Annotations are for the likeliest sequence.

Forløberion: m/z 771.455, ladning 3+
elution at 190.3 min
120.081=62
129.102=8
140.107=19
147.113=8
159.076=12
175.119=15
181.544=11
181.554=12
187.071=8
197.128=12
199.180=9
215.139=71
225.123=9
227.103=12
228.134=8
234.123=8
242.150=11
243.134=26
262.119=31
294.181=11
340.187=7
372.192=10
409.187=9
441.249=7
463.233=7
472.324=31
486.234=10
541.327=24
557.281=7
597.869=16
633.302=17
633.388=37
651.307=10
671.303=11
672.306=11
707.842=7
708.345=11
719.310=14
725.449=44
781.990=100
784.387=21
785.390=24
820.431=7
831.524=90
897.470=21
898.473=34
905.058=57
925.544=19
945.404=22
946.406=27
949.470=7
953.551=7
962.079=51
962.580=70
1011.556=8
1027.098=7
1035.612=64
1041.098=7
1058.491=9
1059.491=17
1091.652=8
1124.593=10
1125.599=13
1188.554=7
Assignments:
m/z 781.990: y12++
m/z 831.524: y13++
m/z 215.139: a2+
m/z 962.580: y15++ isotope
m/z 1035.612: y16++
m/z 120.081: imm(F)
m/z 905.058: y14++
m/z 962.079: y15++
m/z 725.449: y11++
m/z 633.388: y10++
m/z 262.119: int. FN
m/z 472.324: y3+
m/z 243.134: b2+
m/z 541.327: y8++
m/z 925.544: y7+
m/z 633.302: b5-H2O+
m/z 597.869: y9++
m/z 175.119: y1+
m/z 242.150: int. QI
m/z 294.181: y4++
m/z 651.307: b5+
m/z 372.192: b3-H2O+
m/z 486.234: b4-H2O+
m/z 225.123: b2-H2O+
m/z 409.187: int. FNF
m/z 234.123: int. FN-CO
m/z 1027.098: y16-NH3++
Call: EIFNFVLK[Propionyl]AIRPQIDLK[Propionyl]R
P(correct): 90%
Modifications: propionylation on K8 and propionylation on K17
Chemical formula: C109H178N28O27
Theoretical neutral mass: 2311.3416 Da
Cleavages seen: 13 of 17
From protein: DNA-dependent protein kinase catalytic subunit (PRKDC, P78527)
Residues: 247-264
Taxon: Homo sapiens
Residues whose order the peaks leave open: E1-I2, P12-I14, L16-K17

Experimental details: The study's record names Escherichia coli and Homo sapiens. Proteins were proteolysed with trypsin. The peptide ions were fragmented by HCD; the mass spectrometer was Orbitrap Eclipse.